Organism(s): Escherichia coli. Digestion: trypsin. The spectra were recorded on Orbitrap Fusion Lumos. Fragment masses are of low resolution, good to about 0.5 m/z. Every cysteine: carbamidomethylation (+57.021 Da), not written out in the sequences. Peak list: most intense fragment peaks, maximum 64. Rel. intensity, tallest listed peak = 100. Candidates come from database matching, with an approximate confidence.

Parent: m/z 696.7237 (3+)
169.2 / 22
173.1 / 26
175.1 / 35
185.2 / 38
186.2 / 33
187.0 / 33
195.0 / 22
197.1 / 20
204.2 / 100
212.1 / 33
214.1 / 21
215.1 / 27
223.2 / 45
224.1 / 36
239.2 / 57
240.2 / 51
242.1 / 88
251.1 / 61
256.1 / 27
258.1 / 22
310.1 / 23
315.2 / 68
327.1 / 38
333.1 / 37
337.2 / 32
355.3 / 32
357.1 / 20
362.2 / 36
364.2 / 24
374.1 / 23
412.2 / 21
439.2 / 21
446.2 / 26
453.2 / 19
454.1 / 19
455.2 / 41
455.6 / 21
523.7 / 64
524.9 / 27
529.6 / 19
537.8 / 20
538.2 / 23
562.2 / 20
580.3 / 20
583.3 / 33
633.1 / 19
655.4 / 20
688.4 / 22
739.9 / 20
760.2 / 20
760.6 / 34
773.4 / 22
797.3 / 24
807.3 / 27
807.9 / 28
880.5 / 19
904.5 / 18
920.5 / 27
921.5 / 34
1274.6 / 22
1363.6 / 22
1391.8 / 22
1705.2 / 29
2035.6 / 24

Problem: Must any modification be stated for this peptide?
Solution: No modifications to list.

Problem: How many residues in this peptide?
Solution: A total of 19 residues.

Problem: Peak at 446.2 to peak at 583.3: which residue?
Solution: The spacing comes out at 137.1. That corresponds to histidine (H), residue mass 137.1.

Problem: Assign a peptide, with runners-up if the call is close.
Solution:
1. PGSLVDVRPVRDTLHLEGK, very high

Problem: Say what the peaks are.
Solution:
- y2, 204.2
- a3, 214.1
- b3, 242.1
- y3-H2O, 315.2
- y3, 333.1
- b4-H2O, 337.2
- b4, 355.3
- y9+++, 357.1
- y4, 446.2
- y5, 583.3
- y11++, 633.1
- y13++, 760.6
- b9-NH3, 904.5
- b9, 921.5

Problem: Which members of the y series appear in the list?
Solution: y2, y3, y4, y5, y9, y11 and y13.

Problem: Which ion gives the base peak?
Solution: m/z: 204.2 | Ion: y2 | Description: the last 2 residues (GK), charge 1+

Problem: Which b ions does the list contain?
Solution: b3, b4 and b9.

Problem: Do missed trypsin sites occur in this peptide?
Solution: Total missed: 1 (after R11).